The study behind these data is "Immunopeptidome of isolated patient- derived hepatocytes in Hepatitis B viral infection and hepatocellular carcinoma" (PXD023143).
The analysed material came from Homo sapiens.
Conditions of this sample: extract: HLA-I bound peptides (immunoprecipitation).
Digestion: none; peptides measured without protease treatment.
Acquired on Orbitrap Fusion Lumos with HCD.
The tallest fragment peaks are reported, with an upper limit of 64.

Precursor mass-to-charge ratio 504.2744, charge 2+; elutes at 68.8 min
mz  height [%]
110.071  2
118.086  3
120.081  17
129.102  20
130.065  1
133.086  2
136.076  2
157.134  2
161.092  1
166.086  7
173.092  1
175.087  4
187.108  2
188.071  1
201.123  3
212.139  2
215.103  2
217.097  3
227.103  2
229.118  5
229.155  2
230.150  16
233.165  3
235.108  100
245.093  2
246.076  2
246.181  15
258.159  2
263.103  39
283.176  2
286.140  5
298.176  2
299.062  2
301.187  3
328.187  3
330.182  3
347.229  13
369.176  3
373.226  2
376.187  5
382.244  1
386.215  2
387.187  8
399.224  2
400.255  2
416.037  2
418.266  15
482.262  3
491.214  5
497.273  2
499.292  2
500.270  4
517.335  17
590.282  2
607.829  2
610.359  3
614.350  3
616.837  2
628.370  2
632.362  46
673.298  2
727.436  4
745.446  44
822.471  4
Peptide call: DFIDVATKV (prob. 0.99)
Matched intensity: 81% | Protein's organism: Homo sapiens
What each peak is:
118.086  y(1)
120.081  imm. F
173.092  int AT
187.108  int DV-CO
201.123  y(4)-NH3 2+
212.139  int TK-H2O
215.103  int DV
229.118  int ID
229.155  y(2)-NH3
230.150  int TK
235.108  a(2)
245.093  b(2)-H2O
246.181  y(2)
263.103  b(2)
283.176  int ATK-H2O
286.140  int DVA
301.187  int ATK
328.187  int IDV
347.229  y(3)
373.226  y(7) 2+
376.187  b(3)
387.187  int DVAT
399.224  int IDVA
400.255  y(4)-H2O
418.266  y(4)
491.214  b(4)
517.335  y(5)
590.282  b(5)
614.350  y(6)-H2O
632.362  y(6)
727.436  y(7)-H2O
745.446  y(7)